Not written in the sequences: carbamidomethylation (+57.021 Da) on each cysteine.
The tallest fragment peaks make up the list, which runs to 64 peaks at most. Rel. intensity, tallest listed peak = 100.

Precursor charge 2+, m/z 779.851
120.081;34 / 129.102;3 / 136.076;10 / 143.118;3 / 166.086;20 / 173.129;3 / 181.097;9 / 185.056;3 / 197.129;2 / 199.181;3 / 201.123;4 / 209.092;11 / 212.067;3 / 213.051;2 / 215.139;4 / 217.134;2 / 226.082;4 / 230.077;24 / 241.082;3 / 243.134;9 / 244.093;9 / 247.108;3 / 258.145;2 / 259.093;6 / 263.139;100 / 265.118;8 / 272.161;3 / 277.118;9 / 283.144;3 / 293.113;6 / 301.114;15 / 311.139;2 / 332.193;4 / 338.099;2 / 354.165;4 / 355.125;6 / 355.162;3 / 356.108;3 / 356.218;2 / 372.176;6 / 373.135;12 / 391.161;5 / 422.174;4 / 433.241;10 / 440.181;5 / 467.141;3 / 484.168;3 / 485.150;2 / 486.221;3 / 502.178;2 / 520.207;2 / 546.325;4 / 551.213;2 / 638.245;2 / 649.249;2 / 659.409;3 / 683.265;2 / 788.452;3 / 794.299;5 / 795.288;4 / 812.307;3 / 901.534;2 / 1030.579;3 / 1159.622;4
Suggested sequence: EYFENEELIEPF, confident, 99%
PTMs: none
Calculated mass: 1557.6875 Da
Observed mass: 1557.687 Da
Cleavage: one end was not made by the enzyme
Stretches of unproven order: E1-Y2, E4-N5, E7-E10
Assigned peaks: 120.081 = imm F, 136.076 = imm Y, 166.086 = y1, 215.139 = int. EL-CO, 226.082 = int. EN-H2O, 241.082 = int. EE-H2O, 243.134 = int. EL, 244.093 = int. EN, 259.093 = int. EE, 263.139 = y2, 265.118 = a2, 277.118 = int. FE, 283.144 = int. YF-CO, 293.113 = b2, 311.139 = int. YF, 354.165 = int. EEL-H2O, 355.125 = int. ENE-H2O, 356.218 = int. ELI, 372.176 = int. EEL, 373.135 = int. ENE, 391.161 = int. FEN, 422.174 = b3-H2O, 440.181 = b3, 486.221 = int. NEEL, 502.178 = int. ENEE, 520.207 = int. FENE, 551.213 = b4-H2O, 683.265 = b5, 794.299 = b6-H2O, 795.288 = b6-NH3, 812.307 = b6

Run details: Species: Staphylococcus aureus. Experimental condition: strain: SA191REV (sequence type 239); material: cells; medium: LB. Enzymatic digestion was performed using trypsin. Run on Q Exactive HF.